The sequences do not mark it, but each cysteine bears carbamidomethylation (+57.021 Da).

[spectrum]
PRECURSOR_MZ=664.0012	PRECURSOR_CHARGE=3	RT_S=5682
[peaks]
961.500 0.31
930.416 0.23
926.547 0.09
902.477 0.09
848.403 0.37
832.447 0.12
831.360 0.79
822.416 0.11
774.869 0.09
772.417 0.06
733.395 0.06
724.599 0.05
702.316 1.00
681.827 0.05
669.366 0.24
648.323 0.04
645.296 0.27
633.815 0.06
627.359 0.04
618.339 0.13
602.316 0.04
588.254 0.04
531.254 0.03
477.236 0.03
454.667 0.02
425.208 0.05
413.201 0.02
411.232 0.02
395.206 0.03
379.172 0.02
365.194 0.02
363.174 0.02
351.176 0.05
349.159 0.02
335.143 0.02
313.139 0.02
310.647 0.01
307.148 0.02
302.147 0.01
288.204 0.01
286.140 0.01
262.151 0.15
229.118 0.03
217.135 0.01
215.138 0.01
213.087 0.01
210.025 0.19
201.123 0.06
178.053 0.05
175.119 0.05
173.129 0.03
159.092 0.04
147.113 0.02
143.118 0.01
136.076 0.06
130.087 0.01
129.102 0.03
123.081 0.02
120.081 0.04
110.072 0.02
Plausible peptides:
* DLQKYEALVVEGGGGPDSR - 99%
Modified residues: none
Order not shown by the fragments: D1-L2, Q3-L8, G15-D17
Annotation:
136.076  imm Y
175.119  y(1)+
201.123  a(2)+
213.087  int. PD
229.118  b(2)+
262.151  y(2)+
286.140  int. VEG
477.236  int. YEAL
531.254  y(5)+
645.296  y(7)+
702.316  y(8)+
831.360  y(9)+
930.416  y(10)+
961.500  b(8)+

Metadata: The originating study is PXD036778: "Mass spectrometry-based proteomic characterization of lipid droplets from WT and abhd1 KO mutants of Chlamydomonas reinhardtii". Organism(s): Chlamydomonas reinhardtii. Recorded for this sample: material: isolated lipid droplets; treatment: nitrogen starvation; genotype: abhd1-1 knockout. Proteolytic enzyme: trypsin. MS/MS acquired on Q Exactive HF.